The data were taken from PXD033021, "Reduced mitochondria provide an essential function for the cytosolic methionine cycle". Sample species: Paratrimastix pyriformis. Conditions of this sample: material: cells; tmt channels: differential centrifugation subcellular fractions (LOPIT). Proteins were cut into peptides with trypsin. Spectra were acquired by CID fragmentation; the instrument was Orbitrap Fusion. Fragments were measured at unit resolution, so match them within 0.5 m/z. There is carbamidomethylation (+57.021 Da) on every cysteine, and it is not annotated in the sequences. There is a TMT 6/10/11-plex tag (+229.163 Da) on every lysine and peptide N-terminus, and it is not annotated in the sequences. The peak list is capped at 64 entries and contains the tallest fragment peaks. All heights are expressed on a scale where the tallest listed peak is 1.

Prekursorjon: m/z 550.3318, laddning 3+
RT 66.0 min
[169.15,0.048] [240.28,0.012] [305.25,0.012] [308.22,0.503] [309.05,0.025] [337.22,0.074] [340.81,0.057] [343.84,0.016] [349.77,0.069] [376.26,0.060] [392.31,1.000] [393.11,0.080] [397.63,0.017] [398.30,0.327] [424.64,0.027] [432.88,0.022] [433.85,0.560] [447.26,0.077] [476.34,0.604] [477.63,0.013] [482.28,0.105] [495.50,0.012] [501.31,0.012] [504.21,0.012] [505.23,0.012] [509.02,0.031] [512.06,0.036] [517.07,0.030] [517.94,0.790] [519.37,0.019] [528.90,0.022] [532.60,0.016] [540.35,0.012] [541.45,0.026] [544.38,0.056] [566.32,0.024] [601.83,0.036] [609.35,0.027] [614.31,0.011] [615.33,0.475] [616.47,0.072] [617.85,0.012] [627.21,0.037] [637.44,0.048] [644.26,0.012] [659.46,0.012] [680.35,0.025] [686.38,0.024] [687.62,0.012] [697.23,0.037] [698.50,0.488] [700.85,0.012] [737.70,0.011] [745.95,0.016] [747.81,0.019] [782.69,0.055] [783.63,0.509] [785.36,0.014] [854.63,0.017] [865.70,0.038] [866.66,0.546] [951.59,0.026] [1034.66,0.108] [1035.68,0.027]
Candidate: PAASAAAPPAAPAK [uncertain, 60%] / PAASAAAPAPAPAK [outside chance, 10%] / anything else [outside chance, 30%]
Ions assigned (first sequence): 392.31: y6^2 | 517.94: b10^2 | 476.34: y8^2 | 433.85: b8^2 | 866.66: b8 | 783.63: y6 | 308.22: y4^2 | 698.50: b6 | 615.33: y4 | 398.30: b2 | 1034.66: b10 | 482.28: b9^2 | 447.26: y2 | 616.47: y4 M+1 | 376.26: y1 | 637.44: b13^2 | 627.21: b5 | 601.83: b12^2 | 512.06: y9^2 | 509.02: b10-18^2 | 1035.68: b10 M+1 | 609.35: b5-18 | 951.59: y8 | 680.35: b6-18 | 686.38: y5